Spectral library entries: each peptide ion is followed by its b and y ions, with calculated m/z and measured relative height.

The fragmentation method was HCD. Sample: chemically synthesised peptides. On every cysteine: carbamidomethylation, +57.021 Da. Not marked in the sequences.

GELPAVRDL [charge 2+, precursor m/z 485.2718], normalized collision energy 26
132.102: 10 y1 | 187.071: 27 b2 | 247.129: 1 y2 | 300.155: 12 b3 | 335.698: 87 y6^2 | 392.240: 16 y7^2 | 403.230: 3 y3 | 502.298: 5 y4 | 567.314: 1 b6 | 573.336: 10 y5 |
670.388: 100 y6 | 723.415: 1 b7 | 783.472: 6 y7

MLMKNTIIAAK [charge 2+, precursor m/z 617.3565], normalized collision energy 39
147.113: 100 y1 | 218.150: 75 y2 | 245.132: 94 b2 | 289.187: 78 y3 | 360.183: 5 b6^2 | 376.172: 9 b3 | 402.271: 54 y4 | 429.774: 14 y8^2 | 495.294: 15 y9^2 | 504.267: 5 b4 |
515.355: 14 y5 | 551.836: 2 y10^2 | 616.403: 24 y6 | 618.310: 11 b5 | 719.358: 35 b6 | 730.446: 55 y7 | 832.442: 24 b7 | 858.541: 32 y8 | 945.526: 3 b8 | 989.581: 24 y9 |
1102.665: 3 y10

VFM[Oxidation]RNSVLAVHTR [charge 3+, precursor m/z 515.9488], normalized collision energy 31
175.119: 13 y1 | 207.116: 17 y3^2 | 247.144: 8 b2 | 256.651: 11 y4^2 | 276.167: 9 y2 | 292.169: 20 y5^2 | 332.665: 3 b5^2 | 348.711: 23 y6^2 | 376.181: 24 b6^2 | 413.226: 47 y3 |
425.716: 9 b7^2 | 482.258: 3 b8^2 | 512.294: 51 y4 | 517.776: 4 b9^2 | 576.833: 4 y10^2 | 583.331: 100 y5 | 650.351: 34 y11^2 | 664.324: 4 b5 | 696.415: 96 y6 | 723.885: 45 y12^2 |
751.356: 33 b6 | 795.484: 4 y7 | 850.424: 47 b7 | 963.508: 9 b8 | 1034.545: 14 b9 | 1133.614: 3 b10